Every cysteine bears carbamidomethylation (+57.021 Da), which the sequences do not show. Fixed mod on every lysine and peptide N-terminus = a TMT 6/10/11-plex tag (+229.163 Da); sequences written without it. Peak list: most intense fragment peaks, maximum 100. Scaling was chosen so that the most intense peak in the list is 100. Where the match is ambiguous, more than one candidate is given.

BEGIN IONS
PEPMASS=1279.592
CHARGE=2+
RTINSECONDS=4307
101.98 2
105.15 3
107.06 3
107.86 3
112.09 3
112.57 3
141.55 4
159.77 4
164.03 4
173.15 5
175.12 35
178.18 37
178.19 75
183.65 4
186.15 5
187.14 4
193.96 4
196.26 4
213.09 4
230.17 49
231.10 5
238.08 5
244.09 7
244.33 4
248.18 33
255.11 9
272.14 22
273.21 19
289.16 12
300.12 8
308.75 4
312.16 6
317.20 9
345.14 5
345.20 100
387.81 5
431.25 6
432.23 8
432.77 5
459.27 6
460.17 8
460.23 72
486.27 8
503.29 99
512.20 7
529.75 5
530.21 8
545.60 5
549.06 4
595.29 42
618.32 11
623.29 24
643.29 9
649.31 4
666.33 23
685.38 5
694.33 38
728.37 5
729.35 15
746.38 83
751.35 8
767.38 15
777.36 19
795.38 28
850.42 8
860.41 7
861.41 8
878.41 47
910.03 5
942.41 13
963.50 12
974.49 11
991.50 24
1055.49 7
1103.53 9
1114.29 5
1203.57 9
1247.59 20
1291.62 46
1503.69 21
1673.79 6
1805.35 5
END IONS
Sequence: N[Deamidated]DYATM[Oxidation]LPDSTEIDQDTINR
P(correct): 99%
PTMs: deamidation on N1 and oxidation on M6
Formula: C103[13C]4H169N26[15N]O43S
Calculated monoisotopic mass: 2557.1693 Da
Explained intensity: 74%
Bonds covered: 16 of 19
Observed mass: 2557.169 Da
Peaks accounted for:
immonium R-NH3	112.09
y1	175.12
internal-PD	213.09
whole tag	230.17
internal-TE	231.10
internal-DQ	244.09
y2-NH3	272.14
y2	289.16
internal-PDS	300.12
a1	317.20
internal-QDT	345.14
b1	345.20
a2	432.23
internal-DQDT	460.17
b2	460.23
y4-NH3	486.27
y4	503.29
internal-PDSTE	530.21
a3	595.29
y5	618.32
b3	623.29
internal-PDSTEI	643.29
a4	666.33
b4	694.33
y6-H2O	728.37
y6-NH3	729.35
y6	746.38
a5	767.38
b5-H2O	777.36
b5	795.38
y7	861.41
b6-CH4SO	878.41
b6	942.41
y8	974.49
b7-CH4SO	991.50
b7	1055.49
y9	1103.53
b9-CH4SO	1203.57
prec-CH4SO 2+	1247.59
y11	1291.62
y13	1503.69

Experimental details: Material from Homo sapiens was analysed. The proteins underwent trypsin digestion. Tandem mass spectra were obtained on Q Exactive by means of HCD fragmentation.